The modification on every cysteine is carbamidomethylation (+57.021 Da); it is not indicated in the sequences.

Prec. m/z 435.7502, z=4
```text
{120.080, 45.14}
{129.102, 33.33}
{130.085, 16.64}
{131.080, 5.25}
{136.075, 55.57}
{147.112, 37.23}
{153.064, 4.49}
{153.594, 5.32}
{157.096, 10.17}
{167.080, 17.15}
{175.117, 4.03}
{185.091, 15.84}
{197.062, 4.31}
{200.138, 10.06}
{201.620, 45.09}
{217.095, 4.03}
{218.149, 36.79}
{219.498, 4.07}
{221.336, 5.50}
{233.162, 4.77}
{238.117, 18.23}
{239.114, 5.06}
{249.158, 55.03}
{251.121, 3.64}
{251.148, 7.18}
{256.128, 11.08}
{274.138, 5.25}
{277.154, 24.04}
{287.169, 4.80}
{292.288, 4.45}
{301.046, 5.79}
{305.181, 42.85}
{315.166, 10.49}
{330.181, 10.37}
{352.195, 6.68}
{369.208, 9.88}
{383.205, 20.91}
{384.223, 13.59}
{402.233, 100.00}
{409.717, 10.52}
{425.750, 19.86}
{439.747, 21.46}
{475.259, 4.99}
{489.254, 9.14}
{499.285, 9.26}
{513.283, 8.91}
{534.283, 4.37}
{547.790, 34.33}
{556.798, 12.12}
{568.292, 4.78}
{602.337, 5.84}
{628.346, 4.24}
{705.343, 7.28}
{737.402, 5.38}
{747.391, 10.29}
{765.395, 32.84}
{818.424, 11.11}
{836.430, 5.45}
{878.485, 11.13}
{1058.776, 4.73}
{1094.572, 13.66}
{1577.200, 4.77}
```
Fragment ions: y(1) +K (147.112), y(2) +A (218.149), y(3) +S (305.181), y(4) +P (402.233), y(4)++ (201.620), b(2) +YI (277.154), b(5) +LHT (628.346), b(6) +H (765.395), b(6)++ (383.205), b(7) +L (878.485), b(7)++ (439.747), b(8)++ +F (513.283), b(9)++ +S (556.798), y(1)-H2O (129.102), y(1)-NH3 (130.085), y(2)-H2O (200.138), y(3)-H2O (287.169), y(4)-H2O (384.223), b(6)-H2O (747.391), b(9)-H2O (1094.572), b(9)-H2O++ (547.790), a(2) (249.158), a(6) (737.402), int(PS-CO) (157.096), int(PS-H2O) (167.080), int(PS) (185.091), int(PSA-H2O) (238.117), int(HT) (239.114), int(LH) (251.148), int(PSA) (256.128), int(LHT) (352.195), int(LHTH) (489.254), immonium F (120.080), immonium Y (136.075)
Candidates:
  YILHTHLFSLLPSAK [99%]
Modified residues: none
Theoretical neutral mass: 1738.9770 Da
Mass error: -3.1 ppm
Explained intensity: 81%
Cleavages seen: 10 of 14
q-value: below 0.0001
Organism: Nitrospira moscoviensis
Neutral mass: 1738.972 Da

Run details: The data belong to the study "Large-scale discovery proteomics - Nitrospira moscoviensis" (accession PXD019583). The sample material stems from Nitrospira moscoviensis. Sample details: run type: fraction series; strain: M-1; genome: NZ_CP011801.1; material: cells; medium: NOB mineral salts medium with nitrite; setting: membrane bioreactor, steady state; extract: soluble protein fraction, high pH reversed-phase fractionated; fraction: high pH fraction 8. Enzyme: trypsin. Source instrument: Q Exactive.